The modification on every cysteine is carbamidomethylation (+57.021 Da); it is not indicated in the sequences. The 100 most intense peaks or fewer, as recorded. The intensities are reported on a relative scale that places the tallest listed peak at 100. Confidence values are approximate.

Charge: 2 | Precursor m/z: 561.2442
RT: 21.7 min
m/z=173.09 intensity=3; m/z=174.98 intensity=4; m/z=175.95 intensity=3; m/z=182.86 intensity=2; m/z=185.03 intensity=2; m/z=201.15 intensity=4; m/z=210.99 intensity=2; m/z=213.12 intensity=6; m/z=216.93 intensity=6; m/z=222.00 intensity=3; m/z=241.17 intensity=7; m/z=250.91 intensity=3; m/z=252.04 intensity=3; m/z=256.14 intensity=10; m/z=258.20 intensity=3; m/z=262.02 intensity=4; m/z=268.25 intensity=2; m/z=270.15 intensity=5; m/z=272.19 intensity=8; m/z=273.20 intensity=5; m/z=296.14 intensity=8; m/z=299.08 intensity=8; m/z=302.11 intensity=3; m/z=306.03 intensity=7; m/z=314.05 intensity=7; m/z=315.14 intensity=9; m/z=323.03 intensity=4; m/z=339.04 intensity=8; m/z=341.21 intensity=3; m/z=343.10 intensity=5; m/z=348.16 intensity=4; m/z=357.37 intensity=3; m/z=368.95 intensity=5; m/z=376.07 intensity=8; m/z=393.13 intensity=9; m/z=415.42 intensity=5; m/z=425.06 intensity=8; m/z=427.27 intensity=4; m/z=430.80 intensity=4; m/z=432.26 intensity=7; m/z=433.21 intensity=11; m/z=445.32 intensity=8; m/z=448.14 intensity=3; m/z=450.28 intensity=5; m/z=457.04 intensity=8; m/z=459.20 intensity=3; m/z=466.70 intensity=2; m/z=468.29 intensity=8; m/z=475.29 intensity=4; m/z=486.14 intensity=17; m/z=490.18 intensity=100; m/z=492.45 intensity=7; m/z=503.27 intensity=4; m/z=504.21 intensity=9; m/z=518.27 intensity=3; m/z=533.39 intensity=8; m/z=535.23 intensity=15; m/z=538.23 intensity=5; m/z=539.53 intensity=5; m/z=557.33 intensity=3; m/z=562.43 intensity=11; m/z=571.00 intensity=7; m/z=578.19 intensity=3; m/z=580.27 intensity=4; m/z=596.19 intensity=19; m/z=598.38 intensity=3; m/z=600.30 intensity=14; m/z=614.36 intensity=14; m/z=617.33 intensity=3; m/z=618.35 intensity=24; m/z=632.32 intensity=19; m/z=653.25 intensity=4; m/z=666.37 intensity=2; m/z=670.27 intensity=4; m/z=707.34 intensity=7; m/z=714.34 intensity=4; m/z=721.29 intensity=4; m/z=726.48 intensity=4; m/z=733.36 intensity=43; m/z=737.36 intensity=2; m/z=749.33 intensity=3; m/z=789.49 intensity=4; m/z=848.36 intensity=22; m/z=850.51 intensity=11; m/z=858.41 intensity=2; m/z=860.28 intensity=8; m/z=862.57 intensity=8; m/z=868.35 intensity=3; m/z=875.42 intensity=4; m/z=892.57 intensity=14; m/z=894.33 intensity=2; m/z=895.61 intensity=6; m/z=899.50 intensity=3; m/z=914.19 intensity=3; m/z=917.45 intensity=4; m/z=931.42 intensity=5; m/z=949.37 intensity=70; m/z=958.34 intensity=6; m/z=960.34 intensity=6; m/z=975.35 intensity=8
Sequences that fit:
- ATTDDQPMDK: high, 99%
Calculated mass: 1120.4707 Da; Intensity explained: 46%; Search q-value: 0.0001; Observed mass: 1120.474 Da
Annotated peaks: 490.18 is y4, 949.37 is y8, 733.36 is y6, 618.35 is y5, 848.36 is y7, 632.32 is b6, 486.14 is b5-H2O, 600.30 is y5-H2O, 256.14 is b3-H2O, 504.21 is b5, 393.13 is y3, 975.35 is b9, 860.28 is b8, 376.07 is y3-NH3, 958.34 is b9-NH3, 931.42 is y8-H2O, 173.09 is b2

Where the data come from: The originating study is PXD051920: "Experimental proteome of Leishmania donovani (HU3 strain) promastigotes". Organism: Leishmania donovani. Sample conditions: strain: HU3; material: promastigote cells; time: mid-logarithmic growth phase; medium: RPMI with 10% fetal bovine serum and hemin. The enzyme used for digestion was trypsin. Source instrument: LTQ Orbitrap Velos. Fragments were measured at unit resolution, so match them within 0.5 m/z.